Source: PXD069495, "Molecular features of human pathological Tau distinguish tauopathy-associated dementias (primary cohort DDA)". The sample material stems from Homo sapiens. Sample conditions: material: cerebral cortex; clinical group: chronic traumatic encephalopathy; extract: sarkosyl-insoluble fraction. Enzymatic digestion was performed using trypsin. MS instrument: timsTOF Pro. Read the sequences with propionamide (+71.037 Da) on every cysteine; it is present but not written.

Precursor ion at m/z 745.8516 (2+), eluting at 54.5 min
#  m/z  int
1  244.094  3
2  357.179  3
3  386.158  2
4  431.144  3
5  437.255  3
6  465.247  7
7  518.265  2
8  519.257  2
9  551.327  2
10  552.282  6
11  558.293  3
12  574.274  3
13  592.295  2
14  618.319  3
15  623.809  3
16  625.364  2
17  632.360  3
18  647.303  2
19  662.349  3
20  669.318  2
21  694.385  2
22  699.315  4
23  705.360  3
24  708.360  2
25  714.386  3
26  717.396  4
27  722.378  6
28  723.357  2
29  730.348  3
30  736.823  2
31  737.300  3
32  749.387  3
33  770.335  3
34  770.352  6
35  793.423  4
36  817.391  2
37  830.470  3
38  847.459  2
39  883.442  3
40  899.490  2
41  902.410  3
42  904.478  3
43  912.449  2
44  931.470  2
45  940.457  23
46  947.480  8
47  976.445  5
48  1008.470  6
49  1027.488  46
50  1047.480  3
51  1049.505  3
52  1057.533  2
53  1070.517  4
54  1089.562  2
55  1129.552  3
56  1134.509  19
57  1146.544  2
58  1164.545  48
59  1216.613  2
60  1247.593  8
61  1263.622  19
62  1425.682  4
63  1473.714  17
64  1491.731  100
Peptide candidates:
#1 DQLSADM(ox)YSFVAK (confidence 0.90)
Molecular formula: C65H99N15O23S
Cleavages seen: 6 of 12
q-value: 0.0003
Measured neutral mass: 1489.689 Da
Stretches of unproven order: D1-Q2, D6-M7, S9-K13
Fragment ions:
244.094 b(2)
357.179 b(3)
551.327 y(5)
714.386 y(6)
912.449 y(8)-CH4SO
976.445 y(8)
1047.480 y(9)
1070.517 y(10)-CH4SO
1134.509 y(10)
1247.593 y(11)